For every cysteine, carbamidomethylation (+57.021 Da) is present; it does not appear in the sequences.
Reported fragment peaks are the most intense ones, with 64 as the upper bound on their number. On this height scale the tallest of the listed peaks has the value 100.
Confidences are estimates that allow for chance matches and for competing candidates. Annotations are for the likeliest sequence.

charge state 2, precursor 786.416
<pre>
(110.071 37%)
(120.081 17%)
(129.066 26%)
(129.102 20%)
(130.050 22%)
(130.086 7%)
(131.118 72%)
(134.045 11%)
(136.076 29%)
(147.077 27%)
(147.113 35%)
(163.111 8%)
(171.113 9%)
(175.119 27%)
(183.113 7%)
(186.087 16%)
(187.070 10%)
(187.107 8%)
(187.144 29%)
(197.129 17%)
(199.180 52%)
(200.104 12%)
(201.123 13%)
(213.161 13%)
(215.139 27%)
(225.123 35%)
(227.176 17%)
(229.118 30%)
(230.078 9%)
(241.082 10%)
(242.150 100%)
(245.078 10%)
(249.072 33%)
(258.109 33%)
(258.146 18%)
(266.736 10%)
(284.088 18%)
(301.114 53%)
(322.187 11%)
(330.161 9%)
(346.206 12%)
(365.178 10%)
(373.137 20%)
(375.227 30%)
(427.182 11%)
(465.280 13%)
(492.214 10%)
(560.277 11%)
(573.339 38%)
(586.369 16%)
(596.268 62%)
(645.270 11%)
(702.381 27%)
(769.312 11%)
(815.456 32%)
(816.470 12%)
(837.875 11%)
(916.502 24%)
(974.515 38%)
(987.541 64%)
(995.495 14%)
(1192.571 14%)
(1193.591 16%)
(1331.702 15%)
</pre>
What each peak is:
y1 +K	147.113
y3 +QA	346.206
y6 +GGI	573.339
y7 +E	702.381
y8 +I	815.456
y9 +T	916.502
y10 +A	987.541
b2 +LQ	242.150
y1-H2O	129.102
y1-NH3	130.086
y2-NH3	201.123
b2-NH3	225.123
Shortlist:
- LQEDVATIEGGIQAK (high, 99%)
PTMs: none
Chemical formula: C67H114N18O25
Calculated mass: 1570.8203 Da
Intensity explained: 28%
Bond coverage: 8 of 14
Measured neutral mass: 1570.817 Da

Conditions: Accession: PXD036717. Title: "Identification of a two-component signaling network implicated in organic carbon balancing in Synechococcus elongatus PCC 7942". The sample under study is from Synechococcus elongatus PCC 7942 = FACHB-805. The study looks for two-component signaling proteins in Synechococcus elongatus PCC 7942 that may sense sugar or energy status, using a strain engineered to export sucrose (CscB-SPS). Proximity labeling with APEX2 fused to RpaA, CikB, ManS or NblS mapped the protein interactors of each factor against the parent strain without the fusion. The runs here are combined search outputs for each bait-versus-control comparison. Sample details: strain: PCC 7942; material: cells; genotype: sucrose export strain (CscB-SPS); extract: streptavidin-enriched biotinylated proteins; comparison: ManS-APEX2 bait versus parent strain without fusion. Digestion protease: trypsin. Recorded on Q Exactive. Processing: isotope clusters collapsed and converted to charge 1; other peaks left as measured.